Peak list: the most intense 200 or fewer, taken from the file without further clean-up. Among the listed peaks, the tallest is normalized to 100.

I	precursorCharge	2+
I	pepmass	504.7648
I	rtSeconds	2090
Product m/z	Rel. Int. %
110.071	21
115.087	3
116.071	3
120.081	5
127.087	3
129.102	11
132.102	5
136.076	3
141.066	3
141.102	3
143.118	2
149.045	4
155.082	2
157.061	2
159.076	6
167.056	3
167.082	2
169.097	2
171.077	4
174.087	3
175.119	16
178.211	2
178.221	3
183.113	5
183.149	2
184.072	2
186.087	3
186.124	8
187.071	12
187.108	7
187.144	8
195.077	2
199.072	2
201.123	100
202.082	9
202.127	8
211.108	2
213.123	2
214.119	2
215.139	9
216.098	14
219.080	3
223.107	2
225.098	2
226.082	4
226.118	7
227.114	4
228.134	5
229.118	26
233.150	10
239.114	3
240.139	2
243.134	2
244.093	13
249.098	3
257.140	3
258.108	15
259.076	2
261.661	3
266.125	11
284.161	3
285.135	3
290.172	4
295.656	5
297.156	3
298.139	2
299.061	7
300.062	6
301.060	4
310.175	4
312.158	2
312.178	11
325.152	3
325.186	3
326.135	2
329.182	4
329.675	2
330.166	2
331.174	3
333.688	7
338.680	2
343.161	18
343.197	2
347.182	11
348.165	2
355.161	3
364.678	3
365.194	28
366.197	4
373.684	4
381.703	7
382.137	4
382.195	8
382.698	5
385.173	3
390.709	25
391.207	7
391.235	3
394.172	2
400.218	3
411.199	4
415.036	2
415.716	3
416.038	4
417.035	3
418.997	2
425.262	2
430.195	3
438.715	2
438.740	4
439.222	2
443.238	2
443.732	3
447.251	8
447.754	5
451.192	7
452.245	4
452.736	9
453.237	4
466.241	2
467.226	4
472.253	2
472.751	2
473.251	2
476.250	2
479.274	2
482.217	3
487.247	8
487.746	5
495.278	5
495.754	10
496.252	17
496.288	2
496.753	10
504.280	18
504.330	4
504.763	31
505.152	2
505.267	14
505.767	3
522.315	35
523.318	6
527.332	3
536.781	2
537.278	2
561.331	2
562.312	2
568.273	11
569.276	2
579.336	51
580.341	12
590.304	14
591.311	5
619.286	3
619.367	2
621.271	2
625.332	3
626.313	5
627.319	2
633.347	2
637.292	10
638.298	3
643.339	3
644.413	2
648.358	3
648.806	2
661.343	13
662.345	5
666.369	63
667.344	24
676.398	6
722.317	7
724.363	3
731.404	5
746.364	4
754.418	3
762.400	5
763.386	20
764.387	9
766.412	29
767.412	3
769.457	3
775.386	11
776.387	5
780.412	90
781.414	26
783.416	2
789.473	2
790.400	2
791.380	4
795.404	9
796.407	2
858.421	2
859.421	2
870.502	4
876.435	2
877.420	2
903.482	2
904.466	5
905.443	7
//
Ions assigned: 175.12 is y1 +R | 312.18 is y2 +H | 425.26 is y3 +L | 522.32 is y4 +P | 261.66 is y4 2+ | 579.34 is y5 +G | 290.17 is y5 2+ | 666.37 is y6 +S | 333.69 is y6 2+ | 780.41 is y7 +N | 390.71 is y7 2+ | 447.25 is y8 2+ +L | 229.12 is b2 +DL | 343.16 is b3 +N | 430.20 is b4 +S | 562.31 is y5-NH3 | 648.36 is y6-H2O | 762.40 is y7-H2O | 763.39 is y7-NH3 | 381.70 is y7-H2O 2+ | 382.20 is y7-NH3 2+ | 438.74 is y8-NH3 2+ | 211.11 is b2-H2O | 325.15 is b3-H2O | 326.14 is b3-NH3 | 201.12 is a2 | 496.25 is prec-NH3 2+ | 504.76 is prec 2+ | 127.09 is internal-GP-CO | 155.08 is internal-GP | 174.09 is internal-NS-CO | 184.07 is internal-NS-H2O | 202.08 is internal-NS | 228.13 is internal-LN | 110.07 is immonium H | 202.13 is a2 isotope | 382.70 is y7-NH3 2+ isotope | 391.21 is y7 2+ isotope | 447.75 is y8 2+ isotope | 496.75 is prec-NH3 2+ isotope | 505.27 is prec 2+ isotope | 505.77 is prec 2+ 2nd isotope | 523.32 is y4 isotope | 580.34 is y5 isotope | 764.39 is y7-NH3 isotope | 781.41 is y7 isotope
ID: DLNSGPLHR (99%)
Calculated monoisotopic mass: 1007.5148 Da | Precursor error: +0.2 ppm | Bond coverage: 8 of 8 | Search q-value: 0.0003 | Species: Homo sapiens | Stretches of unproven order: none

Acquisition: Sample: Homo sapiens. Experimental condition: extract: HLA-I bound peptides (immunoprecipitation). No digest: the peptides were measured without adding a protease. Instrument: Orbitrap Fusion Lumos, HCD.